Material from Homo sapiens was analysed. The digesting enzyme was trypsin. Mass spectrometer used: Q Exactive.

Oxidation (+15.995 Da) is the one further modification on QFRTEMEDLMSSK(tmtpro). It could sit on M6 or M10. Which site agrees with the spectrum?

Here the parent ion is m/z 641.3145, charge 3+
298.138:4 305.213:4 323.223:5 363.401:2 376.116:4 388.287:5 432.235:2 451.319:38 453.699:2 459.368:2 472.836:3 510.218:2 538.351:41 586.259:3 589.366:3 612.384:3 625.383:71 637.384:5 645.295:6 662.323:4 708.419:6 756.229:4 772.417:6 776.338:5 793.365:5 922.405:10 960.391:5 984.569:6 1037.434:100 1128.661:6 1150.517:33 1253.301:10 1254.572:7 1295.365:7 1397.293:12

Assigned site M10: QFRTEMEDLM(ox)SSK(tmtpro). Compatible with b7 at 922.405, b8 at 1037.434 and b9 at 1150.517: M10. Not compatible: M6.

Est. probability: 99%
Explained peaks:
1037.434 → b8
625.383 → y3
538.351 → y2
451.319 → y1
1150.517 → b9
922.405 → b7
708.419 → y4-64
772.417 → y4
645.295 → b5-17
793.365 → b6
776.338 → b6-17
662.323 → b5
305.213 → intact tag
376.116 → int MED
510.218 → b8-18^2
432.235 → b3